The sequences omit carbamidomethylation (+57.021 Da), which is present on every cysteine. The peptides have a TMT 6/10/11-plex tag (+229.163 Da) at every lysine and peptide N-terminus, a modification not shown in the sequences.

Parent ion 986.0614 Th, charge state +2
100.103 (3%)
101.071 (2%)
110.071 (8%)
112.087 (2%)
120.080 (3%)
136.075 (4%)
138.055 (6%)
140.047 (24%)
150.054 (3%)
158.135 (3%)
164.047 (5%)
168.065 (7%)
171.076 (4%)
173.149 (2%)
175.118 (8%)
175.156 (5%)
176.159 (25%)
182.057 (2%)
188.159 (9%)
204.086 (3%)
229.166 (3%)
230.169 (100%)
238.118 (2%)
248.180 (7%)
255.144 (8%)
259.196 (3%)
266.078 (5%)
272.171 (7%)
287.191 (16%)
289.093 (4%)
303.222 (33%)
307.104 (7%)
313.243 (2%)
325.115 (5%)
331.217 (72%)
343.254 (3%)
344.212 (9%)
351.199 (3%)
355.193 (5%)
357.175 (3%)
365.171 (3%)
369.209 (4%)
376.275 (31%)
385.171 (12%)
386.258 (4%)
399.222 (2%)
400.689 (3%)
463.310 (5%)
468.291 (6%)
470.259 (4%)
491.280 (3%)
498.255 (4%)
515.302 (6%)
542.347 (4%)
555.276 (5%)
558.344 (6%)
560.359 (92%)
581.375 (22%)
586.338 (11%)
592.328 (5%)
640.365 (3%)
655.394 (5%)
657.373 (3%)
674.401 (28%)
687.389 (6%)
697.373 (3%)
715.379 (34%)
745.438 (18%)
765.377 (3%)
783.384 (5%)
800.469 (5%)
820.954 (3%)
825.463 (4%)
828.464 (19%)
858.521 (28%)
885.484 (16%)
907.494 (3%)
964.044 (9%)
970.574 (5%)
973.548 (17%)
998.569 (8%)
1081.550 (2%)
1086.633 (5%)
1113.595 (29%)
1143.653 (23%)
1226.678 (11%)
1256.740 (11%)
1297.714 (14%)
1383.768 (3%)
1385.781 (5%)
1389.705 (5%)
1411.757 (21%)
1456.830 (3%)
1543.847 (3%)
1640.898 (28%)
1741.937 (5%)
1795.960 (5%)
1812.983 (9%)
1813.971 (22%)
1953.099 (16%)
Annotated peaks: y1 +K 376.275 | y2 +S 463.310 | y3 +P 560.359 | y4 +N 674.401 | y5 +A 745.438 | y6 +L 858.521 | y7 +D 973.548 | y8 +I 1086.633 | y9 +G 1143.653 | y10 +I 1256.740 | y11 +E 1385.781 | y13 +SA 1543.847 | y14 +P 1640.898 | y14++ 820.954 | b1 +T 331.217 | b3 +PS 515.302 | b4 +A 586.338 | b5 +E 715.379 | b6 +I 828.464 | b7 +G 885.484 | b8 +I 998.569 | b9 +D 1113.595 | b10 +L 1226.678 | b11 +A 1297.714 | b12 +N 1411.757 | y3-H2O 542.347 | y4-NH3 657.373 | b5-H2O 697.373 | a1 303.222 | a4 558.344 | a5 687.389 | a6 800.469 | a8 970.574 | a12 1383.768 | int. PSAE 385.171 | int. IGID 399.222 | int. PSAEI 498.255 | int. PSAEIG 555.276 | cleaved tag 230.169
Best hit: TPSAEIGIDLANPSK [0.99]
Explained intensity: 66% | Cleavages seen: 14 of 14 | Source protein: Uncharacterized protein (NEMVEDRAFT_v1g236748, A7RYG0) | Position in protein: 240-254

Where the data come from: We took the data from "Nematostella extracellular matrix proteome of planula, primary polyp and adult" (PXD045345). Organism(s): Nematostella vectensis. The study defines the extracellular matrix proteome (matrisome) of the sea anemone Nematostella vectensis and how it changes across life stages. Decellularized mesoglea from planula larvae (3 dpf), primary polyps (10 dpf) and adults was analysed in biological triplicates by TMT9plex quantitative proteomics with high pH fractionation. Conditions of this sample: material: decellularized mesoglea (extracellular matrix). Digest: trypsin. Spectrometer: Q Exactive.